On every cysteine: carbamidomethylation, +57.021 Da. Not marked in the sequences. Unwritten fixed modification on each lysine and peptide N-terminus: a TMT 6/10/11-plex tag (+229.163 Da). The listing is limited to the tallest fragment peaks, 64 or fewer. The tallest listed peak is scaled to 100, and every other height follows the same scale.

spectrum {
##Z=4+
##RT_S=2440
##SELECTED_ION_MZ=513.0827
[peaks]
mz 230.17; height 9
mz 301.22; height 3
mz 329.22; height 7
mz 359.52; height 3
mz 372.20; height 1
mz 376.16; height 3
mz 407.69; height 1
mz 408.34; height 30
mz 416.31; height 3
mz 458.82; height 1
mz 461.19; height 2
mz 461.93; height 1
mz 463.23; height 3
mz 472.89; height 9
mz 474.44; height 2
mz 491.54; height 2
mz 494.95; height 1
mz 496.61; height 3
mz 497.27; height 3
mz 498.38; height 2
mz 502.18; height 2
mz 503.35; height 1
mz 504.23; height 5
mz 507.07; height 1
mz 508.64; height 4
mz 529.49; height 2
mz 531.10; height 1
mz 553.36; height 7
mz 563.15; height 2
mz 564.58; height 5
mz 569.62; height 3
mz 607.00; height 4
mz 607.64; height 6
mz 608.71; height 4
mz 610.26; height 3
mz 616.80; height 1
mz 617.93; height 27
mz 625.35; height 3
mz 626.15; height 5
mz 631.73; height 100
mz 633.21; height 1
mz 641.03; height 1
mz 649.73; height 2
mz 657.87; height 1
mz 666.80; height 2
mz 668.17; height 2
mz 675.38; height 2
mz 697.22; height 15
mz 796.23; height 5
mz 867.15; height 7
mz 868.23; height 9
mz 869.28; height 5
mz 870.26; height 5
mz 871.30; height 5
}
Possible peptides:
- LKDELASTKK, probability 99%
Formula: C81[13C]16H169N17[15N]4O25 | Error: +0.0 ppm | Measured neutral mass: 2048.302 Da
Peak labels: 376.16: y1, 553.36: y6 2+, 617.93: y7 2+, 408.34: b3 2+, 472.89: b4 2+, 529.49: b5 2+

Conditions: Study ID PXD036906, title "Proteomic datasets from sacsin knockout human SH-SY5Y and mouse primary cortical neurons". The specimen is from Mus musculus. The protein sample was treated with trypsin for digestion. The fragments were produced by CID. Expect fragment mass errors of up to 0.5 m/z.